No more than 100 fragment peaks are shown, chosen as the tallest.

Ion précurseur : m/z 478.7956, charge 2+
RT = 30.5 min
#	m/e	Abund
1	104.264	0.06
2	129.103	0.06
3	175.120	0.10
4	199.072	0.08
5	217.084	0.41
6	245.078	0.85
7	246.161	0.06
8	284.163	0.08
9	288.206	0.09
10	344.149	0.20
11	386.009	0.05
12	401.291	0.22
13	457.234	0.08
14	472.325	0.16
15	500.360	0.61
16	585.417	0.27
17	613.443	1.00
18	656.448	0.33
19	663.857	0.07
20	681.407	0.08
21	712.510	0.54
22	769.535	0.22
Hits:
- DEVLVILR: 0.99
Elemental formula: C43H77N11O13; Calculated mass: 955.5702 Da; Precursor error: +6.7 ppm; Protein match: sulfate adenylyltransferase (sat, A0A4P6HMC6); Order not shown by the fragments: D1-E2
Labelled peaks:
613.44	y5
245.08	b2
500.36	y4
712.51	y6
217.08	a2
401.29	y3
344.15	b3
175.12	y1
288.21	y2
457.23	b4
Likely interfering peptide: STLALILAR/2 at m/z 479.31, with y4 472.33, y5 585.42, y6 656.45, y7 769.54

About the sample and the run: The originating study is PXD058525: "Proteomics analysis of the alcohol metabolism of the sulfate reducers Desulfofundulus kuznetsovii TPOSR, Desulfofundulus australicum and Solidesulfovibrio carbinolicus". Sample details: material: cells; genotype: wild type; treatment: electron donor: ethanol; dose: 20 mM; medium: sulfate basal medium with cobalt and vitamin B12; time: mid-exponential phase. enzyme=trypsin. Fragmentation by HCD; spectra measured on Orbitrap Exploris 480.